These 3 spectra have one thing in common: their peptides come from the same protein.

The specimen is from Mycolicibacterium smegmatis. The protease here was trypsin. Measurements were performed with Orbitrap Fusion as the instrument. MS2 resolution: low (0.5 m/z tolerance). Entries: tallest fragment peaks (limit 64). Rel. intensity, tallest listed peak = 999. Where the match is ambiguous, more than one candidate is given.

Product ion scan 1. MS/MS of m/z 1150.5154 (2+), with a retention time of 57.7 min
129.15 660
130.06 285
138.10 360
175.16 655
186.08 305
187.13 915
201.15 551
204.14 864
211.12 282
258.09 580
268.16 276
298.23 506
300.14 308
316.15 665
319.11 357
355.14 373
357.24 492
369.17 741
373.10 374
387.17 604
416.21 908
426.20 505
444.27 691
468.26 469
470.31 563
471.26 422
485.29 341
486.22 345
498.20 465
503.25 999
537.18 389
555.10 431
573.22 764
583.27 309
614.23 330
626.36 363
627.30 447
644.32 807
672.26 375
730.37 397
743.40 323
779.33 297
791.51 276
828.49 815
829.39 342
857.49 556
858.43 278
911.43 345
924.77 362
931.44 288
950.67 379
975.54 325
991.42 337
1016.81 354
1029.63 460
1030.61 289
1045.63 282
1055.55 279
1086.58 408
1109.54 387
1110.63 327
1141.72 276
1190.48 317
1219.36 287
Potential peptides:
1. GEEGAEVAPGLAEDM[Oxidation]PEVSPDGK (99%)
Ion assignments:
129.15	y1-H2O
187.13	b2
204.14	y2
316.15	b3
319.11	y3
355.14	b4-H2O
373.10	b4
416.21	y4
426.20	b5-H2O
444.27	b5
503.25	y5
573.22	b6
672.26	b7
743.40	b8
779.33	y15 2+
828.49	y8
829.39	y8 iso1
975.54	y9
1141.72	p-H2O 2+
1219.36	y11

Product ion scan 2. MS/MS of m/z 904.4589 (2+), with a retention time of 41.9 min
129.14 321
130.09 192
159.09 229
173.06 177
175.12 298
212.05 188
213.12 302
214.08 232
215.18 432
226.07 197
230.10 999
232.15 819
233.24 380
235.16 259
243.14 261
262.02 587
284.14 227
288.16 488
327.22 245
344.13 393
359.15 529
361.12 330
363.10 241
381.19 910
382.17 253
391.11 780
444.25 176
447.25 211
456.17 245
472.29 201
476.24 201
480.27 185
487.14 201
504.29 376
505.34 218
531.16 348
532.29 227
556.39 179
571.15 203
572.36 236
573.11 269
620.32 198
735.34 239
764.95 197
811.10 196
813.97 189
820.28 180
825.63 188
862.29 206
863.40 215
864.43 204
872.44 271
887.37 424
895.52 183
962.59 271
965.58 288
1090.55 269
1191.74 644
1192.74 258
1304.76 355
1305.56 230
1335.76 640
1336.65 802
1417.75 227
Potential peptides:
1. M[Oxidation]NELLTQQLTDETKK (99%)
Ion assignments:
129.14	y1-H2O
262.02	b2
363.10	a3
391.11	b3
476.24	a4
487.14	b4-NH3
504.29	b4
505.34	y4
620.32	y5
895.52	p-H2O 2+
962.59	y8
1090.55	y9
1191.74	y10
1192.74	y10 iso1
1304.76	y11
1417.75	y12

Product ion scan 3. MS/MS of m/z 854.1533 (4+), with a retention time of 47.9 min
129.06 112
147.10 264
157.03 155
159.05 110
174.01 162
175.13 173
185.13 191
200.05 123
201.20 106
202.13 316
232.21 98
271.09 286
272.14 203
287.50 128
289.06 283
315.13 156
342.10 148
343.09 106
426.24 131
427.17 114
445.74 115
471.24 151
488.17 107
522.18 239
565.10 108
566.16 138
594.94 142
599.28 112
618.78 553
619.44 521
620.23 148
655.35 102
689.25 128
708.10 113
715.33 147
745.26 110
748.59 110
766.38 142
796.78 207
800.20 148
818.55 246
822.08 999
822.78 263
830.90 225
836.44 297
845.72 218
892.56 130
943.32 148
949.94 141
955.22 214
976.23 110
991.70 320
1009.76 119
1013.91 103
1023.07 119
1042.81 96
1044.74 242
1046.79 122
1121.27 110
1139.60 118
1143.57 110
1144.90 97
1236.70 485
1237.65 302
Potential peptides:
1. SNSAQVTDIEQNKTDFM[Oxidation]HDPPDADRLPEVK (99%)
Ion assignments:
129.06	y1-H2O
147.10	y1
174.01	a2
185.13	b2-NH3
202.13	b2
271.09	b3-H2O
289.06	b3
342.10	b4-H2O
471.24	b5-NH3
488.17	b5
618.78	y11 2+
818.55	y14 2+
943.32	y24 3+
949.94	y16 2+
1023.07	b18-H2O 2+
1042.81	y27 3+ or y9
1121.27	y19 2+
1139.60	y10
1236.70	y11
1237.65	y11 iso1

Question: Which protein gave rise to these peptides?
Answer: Extracellular solute-binding protein, family protein 5, putative (MSMEG_0643, A0QQ65).

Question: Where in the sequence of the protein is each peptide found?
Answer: GEEGAEVAPGLAEDMPEVSPDGK (83-105), SNSAQVTDIEQNKTDFMHDPPDADRLPEVK (264-293), MNELLTQQLTDETKK (485-499).

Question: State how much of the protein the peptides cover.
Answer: The coverage comes to 68 of 551 residues, or 12%.